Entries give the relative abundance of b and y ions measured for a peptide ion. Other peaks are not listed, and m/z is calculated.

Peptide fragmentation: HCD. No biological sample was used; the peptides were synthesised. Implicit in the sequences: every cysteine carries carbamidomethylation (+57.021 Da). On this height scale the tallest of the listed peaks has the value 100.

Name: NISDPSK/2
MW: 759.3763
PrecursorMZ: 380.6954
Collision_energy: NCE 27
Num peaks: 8
147.11 19 y1
228.13 13 b2
234.14 11 y2
323.67 2 y6++
331.20 100 y3
446.22 6 y4
533.26 84 y5
646.34 8 y6

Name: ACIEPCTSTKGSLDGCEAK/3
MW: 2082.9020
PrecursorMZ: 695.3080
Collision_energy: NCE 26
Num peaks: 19
147.11 1 y1
218.15 2 y2
232.08 46 b2
345.16 14 b3
474.20 9 b4
532.76 1 y10++
564.24 5 y5
571.25 1 b5
626.80 1 y12++
679.27 2 y6
757.33 3 y14++
792.36 2 y7
805.86 100 y15++
870.38 46 y16++
879.39 1 y8
926.92 77 y17++
936.41 3 y9
1006.94 2 y18++
1353.63 1 y13

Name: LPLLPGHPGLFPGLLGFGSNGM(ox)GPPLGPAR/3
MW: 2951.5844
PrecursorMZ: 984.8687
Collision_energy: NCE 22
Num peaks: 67
175.12 17 y1
211.14 9 b2
324.23 28 b3
343.21 26 y3
354.21 13 y7++
382.72 1 y8++
400.23 100 y4
437.31 37 b4
456.24 1 y9++
484.75 3 y10++
498.31 2 b10++
513.31 3 y5
534.36 1 b5
541.77 5 y11++
571.84 9 b11++
585.29 9 y12++
591.39 1 b6
610.37 9 y6
613.80 23 y13++
620.37 2 b12++
648.88 11 b13++
687.34 26 y14++
705.42 46 b14++
707.42 38 y7
715.85 41 y15++
728.45 13 b7
761.96 67 b15++
764.44 51 y8
772.39 19 y16++
790.47 37 b16++
828.93 2 y17++
864.01 44 b17++
882.52 1 b9
892.52 25 b18++
905.97 45 y19++
911.48 9 y9
936.03 18 b19++
968.50 30 y10
993.05 25 b20++
995.60 6 b10
1021.56 11 b21++
1082.54 15 y11
1095.08 31 b22++
1113.08 7 y23++
1123.59 24 b23++
1142.67 24 b11
1169.57 13 y12
1172.12 4 b24++
1210.12 1 y25++
1226.59 32 y13
1258.65 27 y26++
1277.19 35 b26++
1296.75 2 b13
1305.70 10 b27++
1315.19 3 y27++
1371.73 3 y28++
1373.66 8 y14
1389.74 4 b29++
1409.83 7 b14
1430.68 24 y15
1522.91 11 b15
1543.77 5 y16
1579.94 6 b16
1727.00 4 b17
1784.03 2 b18
1810.93 1 y19
1871.06 1 b19

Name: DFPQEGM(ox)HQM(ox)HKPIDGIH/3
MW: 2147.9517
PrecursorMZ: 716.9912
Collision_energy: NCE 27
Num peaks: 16
156.08 100 y1
263.10 19 b2
326.18 29 y6++
326.18 29 y3
360.16 4 b3
441.21 5 y4
651.35 38 y6
664.83 8 y11++
749.81 9 b12++
766.86 27 y13++
779.44 6 y7
831.38 35 y14++
854.88 13 b14++
895.41 11 y15++
943.94 86 y16++
997.45 18 b17++

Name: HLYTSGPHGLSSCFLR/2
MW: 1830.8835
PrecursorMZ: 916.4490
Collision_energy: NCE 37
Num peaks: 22
175.12 36 y1
251.15 100 b2
288.20 4 y2
414.21 12 b3
538.77 7 y9++
595.30 5 y4
615.81 5 y11++
659.31 13 b6
659.32 13 y12++
682.33 8 y5
709.85 6 y13++
769.37 18 y6
791.38 8 y14++
882.45 14 y7
939.47 45 y8
1076.53 12 y9
1173.58 26 y10
1230.60 30 y11
1317.64 30 y12
1418.68 35 y13
1581.75 49 y14
1694.83 7 y15

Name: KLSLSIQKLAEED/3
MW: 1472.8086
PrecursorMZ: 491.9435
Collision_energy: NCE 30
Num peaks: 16
134.04 100 y1
242.19 8 b2
263.09 7 y2
329.22 8 b3
392.13 3 y3
506.33 5 b9++
529.33 42 b5
541.85 11 b10++
606.37 12 b11++
642.42 23 b6
670.89 9 b12++
704.35 18 y6
770.48 28 b7
832.40 11 y7
898.57 5 b8
1011.66 2 b9

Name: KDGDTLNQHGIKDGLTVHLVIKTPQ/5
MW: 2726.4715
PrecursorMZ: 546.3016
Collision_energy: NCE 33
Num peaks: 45
147.08 23 y1
244.13 100 y2
293.68 2 y5++
301.15 3 b3
345.18 21 y3
372.68 2 b7++
399.76 2 y7++
416.18 11 b4
436.71 1 b8++
468.29 15 y8++
473.27 11 y4
474.28 3 y13+++
474.90 4 b13+++
505.24 4 b9++
516.98 2 y14+++
517.23 26 b5
517.82 3 y9++
533.75 10 b10++
565.29 2 b16+++
568.35 11 y10++
573.68 7 y16+++
586.36 29 y5
590.29 8 b11++
598.31 4 b17+++
619.36 11 y17+++
624.89 1 y11++
630.31 10 b6
644.00 31 b18+++
653.40 7 y12++
654.34 2 b12++
662.05 3 y18+++
681.69 9 b19+++
685.42 19 y6
700.06 16 y19+++
710.91 5 y13++
714.71 3 b20+++
737.76 5 y20+++
744.35 3 b7
771.44 3 y21+++
847.43 3 b16++
860.01 2 y16++
872.41 2 b8
896.96 7 b17++
928.54 3 y17++
935.57 2 y8

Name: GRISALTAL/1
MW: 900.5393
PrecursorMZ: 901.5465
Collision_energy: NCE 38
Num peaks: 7
214.13 100 b2
304.19 22 y3
327.21 19 b3
414.25 34 b4
485.28 24 b5
598.37 39 b6
770.45 22 b8

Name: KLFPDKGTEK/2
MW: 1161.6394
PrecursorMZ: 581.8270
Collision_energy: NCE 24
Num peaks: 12
147.11 31 y1
242.19 22 b2
387.70 9 y7++
389.25 32 b3
461.24 23 y8++
517.78 43 y9++
562.32 44 y5
601.33 26 b5
774.40 91 y7
921.47 100 y8
1016.54 17 b9
1034.55 65 y9